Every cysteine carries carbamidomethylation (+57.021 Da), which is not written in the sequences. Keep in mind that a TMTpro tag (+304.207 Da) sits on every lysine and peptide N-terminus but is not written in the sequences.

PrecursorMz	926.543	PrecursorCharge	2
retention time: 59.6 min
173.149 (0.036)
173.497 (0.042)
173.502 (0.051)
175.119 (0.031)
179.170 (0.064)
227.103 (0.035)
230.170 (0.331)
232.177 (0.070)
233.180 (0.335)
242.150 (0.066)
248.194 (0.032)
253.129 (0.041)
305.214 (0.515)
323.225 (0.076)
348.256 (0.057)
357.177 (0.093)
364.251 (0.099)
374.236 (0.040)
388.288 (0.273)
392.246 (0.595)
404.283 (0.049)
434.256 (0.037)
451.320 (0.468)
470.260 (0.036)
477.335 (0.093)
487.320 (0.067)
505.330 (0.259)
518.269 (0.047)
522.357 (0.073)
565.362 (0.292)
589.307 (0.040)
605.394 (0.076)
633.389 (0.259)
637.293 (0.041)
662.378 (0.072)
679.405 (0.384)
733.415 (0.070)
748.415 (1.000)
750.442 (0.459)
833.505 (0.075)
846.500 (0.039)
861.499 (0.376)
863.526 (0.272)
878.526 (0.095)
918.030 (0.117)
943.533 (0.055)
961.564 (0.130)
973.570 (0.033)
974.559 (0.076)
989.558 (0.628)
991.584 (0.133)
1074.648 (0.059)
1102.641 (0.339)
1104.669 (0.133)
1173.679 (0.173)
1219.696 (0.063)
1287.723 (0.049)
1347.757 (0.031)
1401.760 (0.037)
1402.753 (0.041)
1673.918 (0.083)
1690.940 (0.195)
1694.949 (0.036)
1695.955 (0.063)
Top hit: SLQDLQLANNK
Confidence: 99%
Mods: only the fixed ones
Molecular formula: C68[13C]14H140N18[15N]4O25
Monoisotopic mass: 1851.0711 Da
Backbone bonds with an ion: 10 of 10
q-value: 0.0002
Protein's organism: Rattus norvegicus
Order not fixed by the main ion series: none
Peak identities:
451.32  y1 +K
565.36  y2 +N
679.41  y3 +N
750.44  y4 +A
863.53  y5 +L
991.58  y6 +Q
1104.67  y7 +L
1219.70  y8 +D
1347.76  y9 +Q
392.25  b1 +S
505.33  b2 +L
633.39  b3 +Q
748.42  b4 +D
861.50  b5 +L
989.56  b6 +Q
1102.64  b7 +L
1173.68  b8 +A
1287.72  b9 +N
1401.76  b10 +N
662.38  y3-NH3
733.42  y4-NH3
846.50  y5-NH3
974.56  y6-NH3
487.32  b2-H2O
364.25  a1
477.34  a2
605.39  a3
833.51  a5
961.56  a6
1074.65  a7
918.03  prec-NH3(2+)
242.15  internal LQ
357.18  internal LQD
470.26  internal LQDL
305.21  tag ion
1402.75  b10 isotope

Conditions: Sample from Rattus norvegicus. Recorded for this sample: material: whole brain. Proteins were proteolysed with trypsin. Setup: Orbitrap Fusion, HCD.